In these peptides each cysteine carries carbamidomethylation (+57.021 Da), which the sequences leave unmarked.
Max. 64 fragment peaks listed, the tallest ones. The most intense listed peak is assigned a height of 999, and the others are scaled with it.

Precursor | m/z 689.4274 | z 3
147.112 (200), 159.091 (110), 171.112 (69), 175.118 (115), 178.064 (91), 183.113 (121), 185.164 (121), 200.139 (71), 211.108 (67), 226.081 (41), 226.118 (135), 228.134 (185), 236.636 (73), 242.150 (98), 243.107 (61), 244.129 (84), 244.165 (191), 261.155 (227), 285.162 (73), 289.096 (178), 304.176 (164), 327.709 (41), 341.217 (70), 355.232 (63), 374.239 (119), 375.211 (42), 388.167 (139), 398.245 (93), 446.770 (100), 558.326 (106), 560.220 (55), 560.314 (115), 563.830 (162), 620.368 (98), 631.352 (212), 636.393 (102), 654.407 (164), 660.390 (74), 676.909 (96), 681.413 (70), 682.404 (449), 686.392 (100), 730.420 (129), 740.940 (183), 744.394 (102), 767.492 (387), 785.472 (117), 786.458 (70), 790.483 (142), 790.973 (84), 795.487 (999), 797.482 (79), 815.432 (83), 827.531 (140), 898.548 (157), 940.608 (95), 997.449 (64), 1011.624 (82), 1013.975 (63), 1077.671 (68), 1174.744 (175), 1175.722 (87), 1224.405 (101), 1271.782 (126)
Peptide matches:
#1 FRAPPILPPHLLQVILNK [99%]
PTMs: none
Intensity explained: 63%
Bonds covered: 16 of 17
Stretches of unproven order: F1-R2
Annotated peaks:
| m/z | ion |
|---|---|
| 147.112 | y(1) |
| 261.155 | y(2) |
| 374.239 | y(3) |
| 244.165 | y(4)++ |
| 827.531 | y(7) |
| 940.608 | y(8) |
| 1077.671 | y(9) |
| 1174.744 | y(10) |
| 1271.782 | y(11) |
| 636.393 | y(11)++ |
| 304.176 | b(2) |
| 375.211 | b(3) |
| 236.636 | b(4)++ |
| 285.162 | b(5)++ |
| 682.404 | b(6) |
| 795.487 | b(7) |
| 398.245 | b(7)++ |
| 446.770 | b(8)++ |
| 563.830 | b(10)++ |
| 620.368 | b(11)++ |
| 676.909 | b(12)++ |
| 740.940 | b(13)++ |
| 790.483 | b(14)++ |
| 244.129 | y(2)-NH3 |
| 654.407 | a(6) |
| 767.492 | a(7) |
| 200.139 | int QV-CO |
| 228.134 | int QV |
| 242.150 | int LQ |
| 341.217 | int LQV |
| 355.232 | int LLQ |
| 686.392 | int PPHLLQ |

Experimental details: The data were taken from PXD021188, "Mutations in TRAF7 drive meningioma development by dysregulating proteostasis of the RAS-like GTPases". The analysed material came from Homo sapiens. The sample: material: primary meningeal cells; extract: tryptic digest, total proteome. Enzyme used for proteolysis: trypsin. Acquisition instrument: Q Exactive HF.